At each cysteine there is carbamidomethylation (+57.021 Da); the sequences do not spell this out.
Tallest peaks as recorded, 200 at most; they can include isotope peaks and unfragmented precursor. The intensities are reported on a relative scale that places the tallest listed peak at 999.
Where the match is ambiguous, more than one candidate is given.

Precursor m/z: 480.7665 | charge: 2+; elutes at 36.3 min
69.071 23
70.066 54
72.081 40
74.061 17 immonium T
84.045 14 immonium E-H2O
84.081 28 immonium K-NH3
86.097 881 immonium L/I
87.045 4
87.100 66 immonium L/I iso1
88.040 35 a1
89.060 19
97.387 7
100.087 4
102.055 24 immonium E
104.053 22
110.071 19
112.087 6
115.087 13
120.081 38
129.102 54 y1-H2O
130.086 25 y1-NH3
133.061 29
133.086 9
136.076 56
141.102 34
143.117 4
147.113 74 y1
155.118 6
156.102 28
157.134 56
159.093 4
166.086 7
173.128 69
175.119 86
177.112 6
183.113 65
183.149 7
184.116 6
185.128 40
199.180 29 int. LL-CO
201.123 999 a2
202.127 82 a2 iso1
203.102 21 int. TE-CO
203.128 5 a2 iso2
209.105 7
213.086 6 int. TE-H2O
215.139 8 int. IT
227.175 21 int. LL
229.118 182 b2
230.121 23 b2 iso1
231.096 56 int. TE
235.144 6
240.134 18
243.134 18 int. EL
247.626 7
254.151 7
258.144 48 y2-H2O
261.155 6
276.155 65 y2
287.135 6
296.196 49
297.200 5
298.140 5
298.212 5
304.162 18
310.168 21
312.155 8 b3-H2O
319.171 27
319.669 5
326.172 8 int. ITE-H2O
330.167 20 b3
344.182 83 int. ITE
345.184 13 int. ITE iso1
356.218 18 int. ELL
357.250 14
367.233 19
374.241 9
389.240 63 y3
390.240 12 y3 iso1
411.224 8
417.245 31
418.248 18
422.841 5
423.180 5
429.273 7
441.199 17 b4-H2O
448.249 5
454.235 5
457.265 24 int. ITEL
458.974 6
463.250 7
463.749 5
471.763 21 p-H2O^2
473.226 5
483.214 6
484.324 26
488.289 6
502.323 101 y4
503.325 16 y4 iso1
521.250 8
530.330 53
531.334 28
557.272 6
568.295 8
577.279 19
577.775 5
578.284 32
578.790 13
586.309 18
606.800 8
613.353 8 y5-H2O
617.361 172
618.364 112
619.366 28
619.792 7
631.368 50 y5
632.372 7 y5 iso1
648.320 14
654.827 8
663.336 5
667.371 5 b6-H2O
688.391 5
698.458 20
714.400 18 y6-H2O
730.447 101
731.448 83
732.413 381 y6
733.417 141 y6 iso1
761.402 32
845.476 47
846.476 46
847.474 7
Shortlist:
- DITELLEK - 99%
Observed mass: 959.518 Da
Order taken from the database: D1-I2

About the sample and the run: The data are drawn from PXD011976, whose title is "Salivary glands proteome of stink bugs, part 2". The sample under study is from Nezara viridula. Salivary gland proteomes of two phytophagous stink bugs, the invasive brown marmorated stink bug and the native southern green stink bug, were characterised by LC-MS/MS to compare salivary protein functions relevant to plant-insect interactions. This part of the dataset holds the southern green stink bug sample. Conditions of this sample: material: salivary glands; sex and stage: mature female; extract: soluble protein extract, trypsin digest. Enzyme: trypsin. The peptides were measured on Q Exactive Plus.